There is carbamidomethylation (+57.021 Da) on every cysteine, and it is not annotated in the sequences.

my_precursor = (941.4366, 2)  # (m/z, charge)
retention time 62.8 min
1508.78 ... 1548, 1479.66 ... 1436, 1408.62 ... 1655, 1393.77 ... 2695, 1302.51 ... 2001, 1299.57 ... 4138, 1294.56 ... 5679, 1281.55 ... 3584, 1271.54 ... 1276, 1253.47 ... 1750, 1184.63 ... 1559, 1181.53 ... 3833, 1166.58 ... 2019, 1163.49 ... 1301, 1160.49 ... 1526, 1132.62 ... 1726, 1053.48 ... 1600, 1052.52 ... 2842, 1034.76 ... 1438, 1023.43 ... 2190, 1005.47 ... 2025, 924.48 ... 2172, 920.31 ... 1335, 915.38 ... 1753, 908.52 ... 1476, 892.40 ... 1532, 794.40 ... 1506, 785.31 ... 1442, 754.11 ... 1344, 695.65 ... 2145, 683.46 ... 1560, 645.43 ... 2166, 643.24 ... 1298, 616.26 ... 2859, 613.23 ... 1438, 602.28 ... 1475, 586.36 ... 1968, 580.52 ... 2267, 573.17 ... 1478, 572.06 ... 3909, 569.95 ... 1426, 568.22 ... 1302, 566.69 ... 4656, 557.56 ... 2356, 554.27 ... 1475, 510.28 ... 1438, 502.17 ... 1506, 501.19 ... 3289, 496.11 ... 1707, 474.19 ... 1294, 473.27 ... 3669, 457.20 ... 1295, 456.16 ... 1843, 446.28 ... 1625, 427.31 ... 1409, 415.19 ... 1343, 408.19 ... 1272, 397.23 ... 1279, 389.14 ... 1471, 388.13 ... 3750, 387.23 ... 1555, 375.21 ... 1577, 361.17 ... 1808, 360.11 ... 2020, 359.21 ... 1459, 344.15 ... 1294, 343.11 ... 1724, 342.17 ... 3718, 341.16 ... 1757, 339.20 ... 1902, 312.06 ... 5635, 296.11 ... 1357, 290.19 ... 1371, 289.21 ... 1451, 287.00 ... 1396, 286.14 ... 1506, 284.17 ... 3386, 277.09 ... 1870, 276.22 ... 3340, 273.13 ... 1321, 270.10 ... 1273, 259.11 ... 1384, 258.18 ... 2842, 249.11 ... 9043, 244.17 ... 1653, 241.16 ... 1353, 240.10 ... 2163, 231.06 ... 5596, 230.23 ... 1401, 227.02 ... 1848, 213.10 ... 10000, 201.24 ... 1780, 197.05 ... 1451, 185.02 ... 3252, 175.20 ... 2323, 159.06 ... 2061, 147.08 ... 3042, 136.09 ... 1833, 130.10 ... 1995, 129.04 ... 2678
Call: no reliable match

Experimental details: The sample was sourced from Homo sapiens. The sample: run type: fraction series; strain: HCCLM3; material: cultured cells; health: hepatocellular carcinoma; medium: DMEM with 10% fetal bovine serum; extract: whole-cell lysate tryptic peptides, high-pH reversed-phase fractionated; fraction: 3. The protein sample was treated with trypsin for digestion. Fragmentation was carried out by HCD, with Q Exactive HF as the instrument. Fragment tolerance: 0.5 m/z.